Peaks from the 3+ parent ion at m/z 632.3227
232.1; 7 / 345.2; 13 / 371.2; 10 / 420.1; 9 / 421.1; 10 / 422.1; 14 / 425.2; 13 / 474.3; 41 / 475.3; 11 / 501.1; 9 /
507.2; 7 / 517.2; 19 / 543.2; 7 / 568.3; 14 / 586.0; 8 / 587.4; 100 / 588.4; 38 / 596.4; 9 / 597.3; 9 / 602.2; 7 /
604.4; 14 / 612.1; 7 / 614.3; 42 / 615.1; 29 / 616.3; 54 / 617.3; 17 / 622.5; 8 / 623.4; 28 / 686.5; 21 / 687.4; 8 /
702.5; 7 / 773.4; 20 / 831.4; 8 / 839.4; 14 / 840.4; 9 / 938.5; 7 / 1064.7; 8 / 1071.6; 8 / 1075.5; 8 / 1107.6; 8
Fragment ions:
232.1,y2
345.2,y3
474.3,y4
587.4,y5
686.5,y6
773.4,y7
517.2,b5
616.3,b6
831.4,b8
596.4,b11-H2O²⁺
702.5,b13-H2O²⁺
475.3,y4 M+1
588.4,y5 M+1
617.3,b6 M+1
687.4,y6 M+1
Interpretation: KTESAVSQM[+31.9898]QSVIELGR [90%]
PTMs: dioxidation on M9 | Molecular formula: C77H135N23O30S | Monoisotopic mass: 1893.9466 Da | Share of listed intensity explained: 55% | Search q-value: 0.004 | Taxon: Homo sapiens

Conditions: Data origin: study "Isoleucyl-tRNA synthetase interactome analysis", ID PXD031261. Sample from Homo sapiens. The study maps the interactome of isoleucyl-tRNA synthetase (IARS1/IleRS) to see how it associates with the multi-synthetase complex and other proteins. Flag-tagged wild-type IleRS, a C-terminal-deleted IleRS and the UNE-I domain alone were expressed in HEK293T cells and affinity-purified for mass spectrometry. Sample conditions: strain: HEK293T; material: cells; extract: anti-Flag affinity purification eluate, in-gel tryptic digest. Digestion of the proteins employed trypsin. Spectra were acquired by CID fragmentation; the instrument was Orbitrap Fusion Lumos. MS2 resolution: low (0.5 m/z tolerance).